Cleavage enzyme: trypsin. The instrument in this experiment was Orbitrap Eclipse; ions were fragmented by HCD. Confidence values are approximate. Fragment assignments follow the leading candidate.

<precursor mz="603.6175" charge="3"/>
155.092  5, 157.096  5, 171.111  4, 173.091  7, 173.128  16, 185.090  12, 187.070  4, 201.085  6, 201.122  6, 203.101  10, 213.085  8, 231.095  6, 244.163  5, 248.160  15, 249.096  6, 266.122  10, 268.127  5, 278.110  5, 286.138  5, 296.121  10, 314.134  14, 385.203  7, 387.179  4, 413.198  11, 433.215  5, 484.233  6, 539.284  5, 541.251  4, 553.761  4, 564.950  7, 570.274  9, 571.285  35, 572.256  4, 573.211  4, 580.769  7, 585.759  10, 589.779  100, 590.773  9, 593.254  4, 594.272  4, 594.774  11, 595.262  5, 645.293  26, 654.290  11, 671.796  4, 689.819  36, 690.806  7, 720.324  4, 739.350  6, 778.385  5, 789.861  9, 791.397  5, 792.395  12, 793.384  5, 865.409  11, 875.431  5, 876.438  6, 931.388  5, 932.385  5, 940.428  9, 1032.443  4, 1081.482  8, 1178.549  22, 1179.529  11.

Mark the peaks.
| m/z | ion |
|---|---|
| 248.160 | y2 +TK |
| 778.385 | y7 |
| 433.215 | y8^2 +S |
| 1081.482 | y10 +SE |
| 541.251 | y10^2 |
| 1178.549 | y11 +P |
| 589.779 | y11^2 |
| 654.290 | y12^2 +E |
| 689.819 | y13^2 +A |
| 739.350 | y14^2 +V |
| 231.095 | b2 +ET |
| 580.769 | y11-H2O^2 |
| 645.293 | y12-H2O^2 |
| 213.085 | b2-H2O |
| 314.134 | b3-H2O |
| 413.198 | b4-H2O |
| 484.233 | b5-H2O |
| 203.101 | a2 |
| 157.096 | internal-PS-CO |
| 171.111 | internal-VA |
| 173.091 | internal-AE-CO |
| 173.128 | internal-TV-CO |
| 185.090 | internal-PS |
| 201.085 | internal-AE |
| 201.122 | internal-TV |
| 573.211 | internal-PSESGD |

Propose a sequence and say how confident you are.
ETTVAEPSESGDKTETK
How sure: 99%

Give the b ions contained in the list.
b2.

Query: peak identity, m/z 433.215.
Peak m/z 433.215 -> y8^2: the last 8 residues (SGDKTETK), charge 2+.

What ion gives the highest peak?
That's y11^2 at m/z 589.779, in other words the last 11 residues (PSESGDKTETK), charge 2+.